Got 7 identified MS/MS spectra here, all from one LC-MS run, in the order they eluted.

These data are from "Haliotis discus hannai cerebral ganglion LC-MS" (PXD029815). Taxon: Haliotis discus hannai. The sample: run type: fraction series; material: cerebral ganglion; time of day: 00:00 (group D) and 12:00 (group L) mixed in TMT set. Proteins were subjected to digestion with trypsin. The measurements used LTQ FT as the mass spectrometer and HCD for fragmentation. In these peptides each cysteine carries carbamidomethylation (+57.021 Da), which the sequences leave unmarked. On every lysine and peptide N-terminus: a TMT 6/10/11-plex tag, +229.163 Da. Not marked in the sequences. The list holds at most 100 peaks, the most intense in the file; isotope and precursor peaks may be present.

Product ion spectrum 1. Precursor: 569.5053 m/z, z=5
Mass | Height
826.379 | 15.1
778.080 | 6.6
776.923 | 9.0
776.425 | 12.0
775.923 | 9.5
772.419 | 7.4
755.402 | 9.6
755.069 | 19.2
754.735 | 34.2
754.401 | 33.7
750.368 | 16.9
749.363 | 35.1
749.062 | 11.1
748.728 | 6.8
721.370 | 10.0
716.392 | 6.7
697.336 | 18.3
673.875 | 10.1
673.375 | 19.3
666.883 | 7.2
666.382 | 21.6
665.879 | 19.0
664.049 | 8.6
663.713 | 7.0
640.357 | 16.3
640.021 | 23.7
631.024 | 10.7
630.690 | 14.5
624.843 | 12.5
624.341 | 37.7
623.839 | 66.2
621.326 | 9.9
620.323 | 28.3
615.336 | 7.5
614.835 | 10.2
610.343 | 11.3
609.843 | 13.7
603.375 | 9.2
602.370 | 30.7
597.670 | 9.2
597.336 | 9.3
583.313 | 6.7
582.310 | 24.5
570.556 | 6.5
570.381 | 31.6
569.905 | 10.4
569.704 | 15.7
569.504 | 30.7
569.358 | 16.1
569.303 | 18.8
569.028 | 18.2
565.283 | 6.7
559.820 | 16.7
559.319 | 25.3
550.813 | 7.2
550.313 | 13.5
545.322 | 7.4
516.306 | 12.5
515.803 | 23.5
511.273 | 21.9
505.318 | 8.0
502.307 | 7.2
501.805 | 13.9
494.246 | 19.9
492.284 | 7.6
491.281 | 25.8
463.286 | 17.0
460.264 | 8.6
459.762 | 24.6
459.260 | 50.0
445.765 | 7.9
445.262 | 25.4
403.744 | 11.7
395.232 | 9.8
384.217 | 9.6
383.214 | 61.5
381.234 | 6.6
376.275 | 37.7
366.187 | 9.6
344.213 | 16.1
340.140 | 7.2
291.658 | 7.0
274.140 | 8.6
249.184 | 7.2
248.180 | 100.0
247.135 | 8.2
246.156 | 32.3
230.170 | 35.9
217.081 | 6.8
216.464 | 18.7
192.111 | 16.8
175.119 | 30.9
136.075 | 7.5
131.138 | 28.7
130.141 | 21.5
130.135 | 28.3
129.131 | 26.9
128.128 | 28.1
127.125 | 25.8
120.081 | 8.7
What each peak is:
120.081  immonium F
127.125  reporter ion
128.128  reporter ion
129.131  reporter ion
130.135  reporter ion
130.141  reporter ion
131.138  reporter ion
136.075  immonium Y
230.170  cleaved tag
344.213  b2
376.275  y1
463.286  a3
491.281  b3
492.284  b3+i
505.318  y2
602.370  y3
603.375  y3+i
620.323  b4
621.326  b4+i
665.879  y7^2
666.382  y7^2+i
666.883  y7^2+2i
721.370  a5
749.363  b5
750.368  b5+i
775.923  y9^2
776.425  y9^2+i
776.923  y9^2+2i
Assignment: GGFEEIAGYHGYPNKCPEK selected as M+3
Match probability: 90%
Also possible: -
Elemental formula: C120[13C]12H197N28[15N]3O36S
Protein match: Hemocyanin type 1 (A0A7R6RYX0)

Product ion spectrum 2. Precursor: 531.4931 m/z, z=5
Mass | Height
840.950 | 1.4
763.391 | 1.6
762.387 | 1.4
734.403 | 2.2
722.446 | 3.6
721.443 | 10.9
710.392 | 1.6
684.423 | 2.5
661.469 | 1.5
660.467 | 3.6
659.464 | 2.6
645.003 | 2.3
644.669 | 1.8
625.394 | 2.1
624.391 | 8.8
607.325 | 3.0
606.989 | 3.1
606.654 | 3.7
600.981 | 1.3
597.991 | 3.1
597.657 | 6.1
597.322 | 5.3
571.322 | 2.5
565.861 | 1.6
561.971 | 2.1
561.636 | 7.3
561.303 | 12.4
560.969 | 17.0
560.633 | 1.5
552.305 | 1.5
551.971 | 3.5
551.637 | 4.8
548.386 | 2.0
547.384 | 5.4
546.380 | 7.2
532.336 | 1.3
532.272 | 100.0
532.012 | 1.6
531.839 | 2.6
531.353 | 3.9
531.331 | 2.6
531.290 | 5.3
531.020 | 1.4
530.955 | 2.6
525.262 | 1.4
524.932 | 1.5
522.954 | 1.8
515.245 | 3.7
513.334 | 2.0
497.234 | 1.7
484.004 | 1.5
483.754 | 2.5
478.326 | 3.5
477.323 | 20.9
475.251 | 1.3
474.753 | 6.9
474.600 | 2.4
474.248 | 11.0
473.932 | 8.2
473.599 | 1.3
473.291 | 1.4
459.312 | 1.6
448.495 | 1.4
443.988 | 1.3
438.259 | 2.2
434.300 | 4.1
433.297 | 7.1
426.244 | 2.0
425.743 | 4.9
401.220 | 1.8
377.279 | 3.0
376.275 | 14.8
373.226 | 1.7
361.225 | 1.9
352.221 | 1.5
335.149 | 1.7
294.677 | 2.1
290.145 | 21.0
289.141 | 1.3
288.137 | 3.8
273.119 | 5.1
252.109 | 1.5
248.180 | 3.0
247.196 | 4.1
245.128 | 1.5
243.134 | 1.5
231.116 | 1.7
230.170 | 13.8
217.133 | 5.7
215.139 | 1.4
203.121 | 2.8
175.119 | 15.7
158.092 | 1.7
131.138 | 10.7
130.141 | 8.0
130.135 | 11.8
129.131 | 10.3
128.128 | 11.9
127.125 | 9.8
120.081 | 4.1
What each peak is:
120.081  immonium F
127.125  reporter ion
128.128  reporter ion
129.131  reporter ion
130.135  reporter ion
130.141  reporter ion
131.138  reporter ion
230.170  cleaved tag
294.677  b3^2
352.221  y4-H2O^2
361.225  y4^2
376.275  y1
377.279  y1+i
459.312  y2-H2O
473.932  b8^3
474.248  b6^2
474.753  b6^2+i
475.251  b6^2+2i
477.323  y2
478.326  y2+i
522.954  b9^3
531.290  p^5
532.272  internal MRPF
560.969  b10^3
561.303  b10^3+i
561.636  b10^3+2i
561.971  b10^3+3i
571.322  b3-NH3
606.654  b11^3
606.989  b11^3+i
607.325  b11^3+2i
624.391  y3
625.394  y3+i
644.669  b12^3
645.003  b12^3+i
710.392  b8^2
721.443  y4
722.446  y4+i
734.403  internal KDFN
840.950  b10^2
Assignment: AMRPFN[Deamidated]KDFNHNPFTK selected as M+1
Match probability: 90%
Also possible: -
Elemental formula: C113[13C]12H189N28[15N]3O30S
Protein match: Hemocyanin type 1 (A0A7R6RYX0)

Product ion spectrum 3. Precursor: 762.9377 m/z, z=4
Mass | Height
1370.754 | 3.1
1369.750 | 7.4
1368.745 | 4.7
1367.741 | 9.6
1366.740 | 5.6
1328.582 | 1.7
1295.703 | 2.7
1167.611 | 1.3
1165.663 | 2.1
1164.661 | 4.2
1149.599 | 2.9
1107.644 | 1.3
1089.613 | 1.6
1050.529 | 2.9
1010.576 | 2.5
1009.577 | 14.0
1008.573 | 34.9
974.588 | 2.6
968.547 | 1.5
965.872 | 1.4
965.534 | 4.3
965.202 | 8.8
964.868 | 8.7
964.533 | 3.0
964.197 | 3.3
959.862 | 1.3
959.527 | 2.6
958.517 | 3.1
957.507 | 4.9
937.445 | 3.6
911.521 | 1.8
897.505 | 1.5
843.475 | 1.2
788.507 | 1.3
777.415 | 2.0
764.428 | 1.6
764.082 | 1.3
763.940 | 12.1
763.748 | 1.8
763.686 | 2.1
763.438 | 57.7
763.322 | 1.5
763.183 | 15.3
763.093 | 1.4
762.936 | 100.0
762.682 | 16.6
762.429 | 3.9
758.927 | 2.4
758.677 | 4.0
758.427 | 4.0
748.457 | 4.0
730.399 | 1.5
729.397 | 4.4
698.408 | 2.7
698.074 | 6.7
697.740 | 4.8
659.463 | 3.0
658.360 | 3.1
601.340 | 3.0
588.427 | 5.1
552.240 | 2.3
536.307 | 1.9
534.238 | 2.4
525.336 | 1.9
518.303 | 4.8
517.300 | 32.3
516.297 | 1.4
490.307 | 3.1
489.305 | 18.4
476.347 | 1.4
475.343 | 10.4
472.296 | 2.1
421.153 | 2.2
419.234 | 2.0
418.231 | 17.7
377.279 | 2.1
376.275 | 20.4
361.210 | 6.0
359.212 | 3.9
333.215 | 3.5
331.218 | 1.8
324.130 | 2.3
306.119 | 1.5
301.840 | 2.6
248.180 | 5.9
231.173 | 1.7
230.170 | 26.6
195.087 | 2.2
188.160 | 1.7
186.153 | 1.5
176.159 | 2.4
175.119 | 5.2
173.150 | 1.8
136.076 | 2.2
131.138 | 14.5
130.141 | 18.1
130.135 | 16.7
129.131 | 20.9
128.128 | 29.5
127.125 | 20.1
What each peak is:
127.125  reporter ion
128.128  reporter ion
129.131  reporter ion
130.135  reporter ion
130.141  reporter ion
131.138  reporter ion
136.076  immonium Y
175.119  y1
230.170  cleaved tag
231.173  cleaved tag+i
331.218  a1
359.212  b1
472.296  b2
525.336  y6^2
601.340  b3
658.360  b4
697.740  y14^3
698.074  y14^3+i
698.408  y14^3+2i
729.397  b5
730.399  b5+i
758.427  p-NH3^4
758.677  p-NH3^4+i
758.927  p-NH3^4+2i
762.682  p^4
762.936  p^4+i
763.183  p^4+2i
957.507  b7
958.517  b7+i
959.527  b7+2i
Assignment: ELEGALDNANKANAEYLKQIR selected as M+1
Match probability: 85%
Also possible: -
Elemental formula: C125[13C]12H226N33[15N]3O41
Protein match: Paramyosin (A0A286QYA2)

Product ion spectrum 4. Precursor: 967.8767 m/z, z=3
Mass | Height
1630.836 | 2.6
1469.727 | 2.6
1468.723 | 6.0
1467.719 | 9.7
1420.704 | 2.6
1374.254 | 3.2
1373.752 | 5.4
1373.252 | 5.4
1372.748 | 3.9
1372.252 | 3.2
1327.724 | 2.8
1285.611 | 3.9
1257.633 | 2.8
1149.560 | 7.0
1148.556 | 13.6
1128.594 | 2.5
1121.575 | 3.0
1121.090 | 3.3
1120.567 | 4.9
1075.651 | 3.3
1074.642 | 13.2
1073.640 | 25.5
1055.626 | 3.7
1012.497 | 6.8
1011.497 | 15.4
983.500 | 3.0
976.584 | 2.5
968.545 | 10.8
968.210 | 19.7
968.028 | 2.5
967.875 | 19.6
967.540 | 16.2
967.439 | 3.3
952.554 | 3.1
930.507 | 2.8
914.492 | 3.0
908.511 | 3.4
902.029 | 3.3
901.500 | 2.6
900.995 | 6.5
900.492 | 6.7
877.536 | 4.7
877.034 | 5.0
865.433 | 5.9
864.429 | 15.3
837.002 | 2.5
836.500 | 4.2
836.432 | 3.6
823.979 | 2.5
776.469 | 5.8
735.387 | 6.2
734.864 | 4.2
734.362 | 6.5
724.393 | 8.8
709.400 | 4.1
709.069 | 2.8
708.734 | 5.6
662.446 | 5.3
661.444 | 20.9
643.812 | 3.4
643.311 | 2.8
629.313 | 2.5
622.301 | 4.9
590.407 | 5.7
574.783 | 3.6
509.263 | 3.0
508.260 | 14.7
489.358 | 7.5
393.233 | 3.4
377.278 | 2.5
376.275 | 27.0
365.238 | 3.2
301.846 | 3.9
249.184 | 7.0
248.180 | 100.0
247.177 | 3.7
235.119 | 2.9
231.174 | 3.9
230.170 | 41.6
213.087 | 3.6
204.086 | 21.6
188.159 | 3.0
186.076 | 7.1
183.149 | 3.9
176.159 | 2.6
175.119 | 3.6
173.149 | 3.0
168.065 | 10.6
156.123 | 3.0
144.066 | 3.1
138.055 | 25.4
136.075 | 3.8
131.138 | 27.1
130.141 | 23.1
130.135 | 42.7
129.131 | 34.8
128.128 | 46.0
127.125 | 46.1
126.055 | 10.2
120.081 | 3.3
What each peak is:
120.081  immonium F
127.125  reporter ion
128.128  reporter ion
129.131  reporter ion
130.135  reporter ion
130.141  reporter ion
131.138  reporter ion
136.075  immonium Y
175.119  y1
230.170  cleaved tag
231.174  cleaved tag+i
365.238  a1
393.233  b1
508.260  b2
509.263  b2+i
574.783  b7^2
622.301  b3
643.311  b8^2
643.812  b8^2+i
734.362  b10-H2O^2
734.864  b10-H2O^2+i
735.387  b4
836.432  a5
864.429  b5
865.433  b5+i
983.500  a6
1011.497  b6
1012.497  b6+i
1120.567  a7
1121.575  a7+i
1148.556  b7
1149.560  b7+i
1285.611  b8
1467.719  b10-H2O
1468.723  b10-H2O+i
1469.727  b10-H2O+2i
Assignment: YDNLEFHHLSIPSLDATLKAR selected as M+3
Match probability: 90%
Also possible: -
Elemental formula: C126[13C]8H210N32[15N]2O37
Protein match: Hemocyanin type 1 (A0A7R6RYX0)

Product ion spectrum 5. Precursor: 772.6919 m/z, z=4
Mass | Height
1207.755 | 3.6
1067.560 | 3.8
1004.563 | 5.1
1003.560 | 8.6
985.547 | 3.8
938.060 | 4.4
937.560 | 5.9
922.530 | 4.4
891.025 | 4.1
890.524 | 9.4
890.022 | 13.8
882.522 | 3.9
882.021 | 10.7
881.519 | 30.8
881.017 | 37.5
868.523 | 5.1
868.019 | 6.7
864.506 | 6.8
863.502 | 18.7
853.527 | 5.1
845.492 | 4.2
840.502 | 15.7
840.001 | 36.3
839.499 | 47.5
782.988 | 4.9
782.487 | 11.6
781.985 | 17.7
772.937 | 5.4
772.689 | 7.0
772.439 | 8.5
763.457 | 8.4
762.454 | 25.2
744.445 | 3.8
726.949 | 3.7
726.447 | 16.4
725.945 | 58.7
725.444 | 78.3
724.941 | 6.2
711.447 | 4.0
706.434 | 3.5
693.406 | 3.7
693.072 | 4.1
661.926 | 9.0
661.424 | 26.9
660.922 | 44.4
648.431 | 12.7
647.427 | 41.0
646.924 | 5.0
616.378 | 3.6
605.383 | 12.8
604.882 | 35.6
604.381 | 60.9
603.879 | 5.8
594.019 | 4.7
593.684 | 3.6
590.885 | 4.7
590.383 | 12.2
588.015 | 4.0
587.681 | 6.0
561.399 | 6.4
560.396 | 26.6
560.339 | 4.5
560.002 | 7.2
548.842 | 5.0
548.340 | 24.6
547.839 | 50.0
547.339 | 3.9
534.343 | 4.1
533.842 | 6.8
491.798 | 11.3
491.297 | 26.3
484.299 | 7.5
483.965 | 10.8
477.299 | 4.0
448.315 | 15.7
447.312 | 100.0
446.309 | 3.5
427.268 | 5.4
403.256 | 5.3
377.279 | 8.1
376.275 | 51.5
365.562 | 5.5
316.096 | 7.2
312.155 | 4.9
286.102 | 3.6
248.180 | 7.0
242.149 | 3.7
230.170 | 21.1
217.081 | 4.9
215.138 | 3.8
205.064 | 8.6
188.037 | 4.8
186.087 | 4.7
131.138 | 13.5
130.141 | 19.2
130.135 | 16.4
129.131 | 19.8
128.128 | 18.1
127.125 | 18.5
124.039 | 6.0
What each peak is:
127.125  reporter ion
128.128  reporter ion
129.131  reporter ion
130.135  reporter ion
130.141  reporter ion
131.138  reporter ion
186.087  internal QG
205.064  internal GM[Oxidation]
215.138  internal TL
217.081  internal DT
230.170  cleaved tag
242.149  internal QL
365.562  b5^3
376.275  y1
377.279  y1+i
403.256  b6^3
427.268  b3^2
447.312  y2
448.315  y2+i
483.965  b8^3
484.299  b8^3+i
491.297  b4^2
491.798  b4^2+i
547.839  b5^2
548.340  b5^2+i
548.842  b5^2+2i
560.002  b10^3
560.339  b10^3+i
560.396  y3
561.399  y3+i
593.684  b11^3
594.019  b11^3+i
604.381  b6^2
604.882  b6^2+i
605.383  b6^2+2i
647.427  y4
648.431  y4+i
660.922  b7^2
661.424  b7^2+i
661.926  b7^2+2i
693.072  b14^3
693.406  b14^3+i
725.444  b8^2
725.945  b8^2+i
726.447  b8^2+2i
726.949  b8^2+3i
744.445  y5-H2O
762.454  y5
763.457  y5+i
772.439  p^4
772.689  p^4+i
772.937  p^4+2i
781.985  b9^2
782.487  b9^2+i
782.988  b9^2+2i
839.499  b10^2
840.001  b10^2+i
840.502  b10^2+2i
845.492  y6-H2O
853.527  b3
863.502  y6
864.506  y6+i
881.017  b11-H2O^2
881.519  b11-H2O^2+i
882.021  b11-H2O^2+2i
882.522  b11-H2O^2+3i
890.022  b11^2
890.524  b11^2+i
891.025  b11^2+2i
937.560  b12-H2O^2
938.060  b12-H2O^2+i
1003.560  y8-CH4SO
1004.563  y8-CH4SO+i
1067.560  y8
1207.755  b6
Assignment: EKHQLIIEIDTLQGM[Oxidation]TDSLAK selected as M+1
Match probability: 99%
Also possible: -
Elemental formula: C127[13C]12H235N30[15N]3O42S
Protein match: Paramyosin (A0A286QYA2)

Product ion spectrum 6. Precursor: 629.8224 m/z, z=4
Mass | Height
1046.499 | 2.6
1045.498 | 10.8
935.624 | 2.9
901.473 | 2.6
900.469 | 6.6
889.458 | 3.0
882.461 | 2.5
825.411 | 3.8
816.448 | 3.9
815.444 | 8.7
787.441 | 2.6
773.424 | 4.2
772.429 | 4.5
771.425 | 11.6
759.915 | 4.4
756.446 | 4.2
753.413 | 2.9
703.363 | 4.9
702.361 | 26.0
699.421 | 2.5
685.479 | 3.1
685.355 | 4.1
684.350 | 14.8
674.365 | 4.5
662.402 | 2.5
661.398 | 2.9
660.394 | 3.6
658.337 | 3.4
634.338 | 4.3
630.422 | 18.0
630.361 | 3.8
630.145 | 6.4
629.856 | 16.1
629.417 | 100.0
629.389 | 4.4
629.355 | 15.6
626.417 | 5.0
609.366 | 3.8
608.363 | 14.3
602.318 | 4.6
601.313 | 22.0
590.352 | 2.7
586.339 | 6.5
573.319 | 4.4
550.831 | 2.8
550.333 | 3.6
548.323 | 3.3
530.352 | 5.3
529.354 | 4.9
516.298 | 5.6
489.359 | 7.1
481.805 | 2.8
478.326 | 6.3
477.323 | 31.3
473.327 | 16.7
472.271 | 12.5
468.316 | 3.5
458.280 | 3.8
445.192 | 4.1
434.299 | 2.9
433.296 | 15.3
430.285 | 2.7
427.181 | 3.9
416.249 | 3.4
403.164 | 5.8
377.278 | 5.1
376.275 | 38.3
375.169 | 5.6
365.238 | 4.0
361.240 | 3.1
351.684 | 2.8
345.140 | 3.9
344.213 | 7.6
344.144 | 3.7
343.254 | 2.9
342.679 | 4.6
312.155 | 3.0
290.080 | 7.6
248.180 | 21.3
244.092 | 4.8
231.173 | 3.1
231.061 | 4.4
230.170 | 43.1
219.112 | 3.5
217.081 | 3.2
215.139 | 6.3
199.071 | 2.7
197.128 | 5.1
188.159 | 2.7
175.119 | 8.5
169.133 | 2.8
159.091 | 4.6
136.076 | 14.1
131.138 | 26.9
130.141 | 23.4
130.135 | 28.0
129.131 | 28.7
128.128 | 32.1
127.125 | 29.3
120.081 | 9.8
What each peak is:
127.125  reporter ion
128.128  reporter ion
129.131  reporter ion
130.135  reporter ion
130.141  reporter ion
131.138  reporter ion
136.076  immonium Y
230.170  cleaved tag
231.173  cleaved tag+i
344.144  internal IN[Deamidated]D
344.213  b1
345.140  internal TDQ
376.275  y1
377.278  y1+i
445.192  internal TIN[Deamidated]D
472.271  b2
477.323  y2
478.326  y2+i
573.319  a3
590.352  y3-H2O
601.313  b3
602.318  b3+i
608.363  y3
609.366  y3+i
674.365  a4
684.350  b4-H2O
685.355  b4-H2O+i
702.361  b4
703.363  b4+i
753.413  y4-H2O
771.425  y4
772.429  y4+i
815.444  b5
816.448  b5+i
882.461  y5-H2O
900.469  y5
901.473  y5+i
1045.498  b7
1046.499  b7+i
Assignment: NQETIN[Deamidated]DLTDQLEYMTK selected as M+1
Match probability: 90%
Also possible: -
Elemental formula: C102[13C]8H177N23[15N]2O39S
Protein match: Paramyosin (A0A286QYA2)

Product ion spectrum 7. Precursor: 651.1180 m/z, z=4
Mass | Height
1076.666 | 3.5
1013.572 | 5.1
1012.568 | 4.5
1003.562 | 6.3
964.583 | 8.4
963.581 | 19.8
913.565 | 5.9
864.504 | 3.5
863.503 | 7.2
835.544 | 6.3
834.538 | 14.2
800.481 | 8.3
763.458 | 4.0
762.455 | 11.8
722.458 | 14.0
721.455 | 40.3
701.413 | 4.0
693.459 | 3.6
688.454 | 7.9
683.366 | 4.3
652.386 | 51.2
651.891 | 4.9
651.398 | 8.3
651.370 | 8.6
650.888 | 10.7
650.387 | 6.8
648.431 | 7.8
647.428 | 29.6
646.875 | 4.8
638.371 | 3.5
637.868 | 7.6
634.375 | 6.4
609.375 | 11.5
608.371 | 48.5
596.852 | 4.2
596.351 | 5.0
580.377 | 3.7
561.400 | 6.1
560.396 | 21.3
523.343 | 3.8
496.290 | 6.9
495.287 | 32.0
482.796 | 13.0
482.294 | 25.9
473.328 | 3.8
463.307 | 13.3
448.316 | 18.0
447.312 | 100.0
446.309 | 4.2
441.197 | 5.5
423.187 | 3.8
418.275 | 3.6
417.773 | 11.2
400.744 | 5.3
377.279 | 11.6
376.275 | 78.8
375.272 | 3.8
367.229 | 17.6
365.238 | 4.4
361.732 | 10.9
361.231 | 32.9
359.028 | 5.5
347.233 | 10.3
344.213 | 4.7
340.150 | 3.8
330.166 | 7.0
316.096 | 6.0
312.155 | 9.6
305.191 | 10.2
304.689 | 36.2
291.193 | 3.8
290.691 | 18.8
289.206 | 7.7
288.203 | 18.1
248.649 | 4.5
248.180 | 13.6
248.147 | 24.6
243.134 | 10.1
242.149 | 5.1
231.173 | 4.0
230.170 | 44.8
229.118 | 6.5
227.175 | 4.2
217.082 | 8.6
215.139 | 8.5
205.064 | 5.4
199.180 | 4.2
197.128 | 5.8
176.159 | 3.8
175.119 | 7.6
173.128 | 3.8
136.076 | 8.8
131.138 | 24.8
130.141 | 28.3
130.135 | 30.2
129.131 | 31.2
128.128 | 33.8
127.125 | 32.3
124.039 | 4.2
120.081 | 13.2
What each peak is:
127.125  reporter ion
128.128  reporter ion
129.131  reporter ion
130.135  reporter ion
130.141  reporter ion
131.138  reporter ion
197.128  internal TL-H2O
199.180  internal LI-CO
205.064  internal GM[Oxidation]
215.139  internal TL
217.082  internal DT
227.175  internal LI
229.118  internal ID
230.170  cleaved tag
231.173  cleaved tag+i
242.149  internal QL
243.134  internal IE
248.147  b2^2
248.649  b2^2+i
304.689  b3^2
305.191  b3^2+i
312.155  internal IDT-H2O
330.166  internal IDT
361.231  b4^2
361.732  b4^2+i
367.229  b1
376.275  y1
377.279  y1+i
417.773  b5^2
418.275  b5^2+i
447.312  y2
448.316  y2+i
482.294  b6^2
482.796  b6^2+i
495.287  b2
496.290  b2+i
560.396  y3
561.400  y3+i
580.377  a3
596.351  b8^2
596.852  b8^2+i
608.371  b3
609.375  b3+i
637.868  b9-H2O^2
638.371  b9-H2O^2+i
646.875  b9^2
647.428  y4
648.431  y4+i
693.459  a4
721.455  b4
722.458  b4+i
762.455  y5
763.458  y5+i
834.538  b5
835.544  b5+i
863.503  y6
864.504  y6+i
963.581  b6
964.583  b6+i
1003.562  y8-CH4SO
1076.666  b7
Assignment: HQLIIEIDTLQGM[Oxidation]TDSLAK selected as M+1
Match probability: 98%
Also possible: -
Elemental formula: C108[13C]8H196N26[15N]2O36S
Protein match: Paramyosin (A0A286QYA2)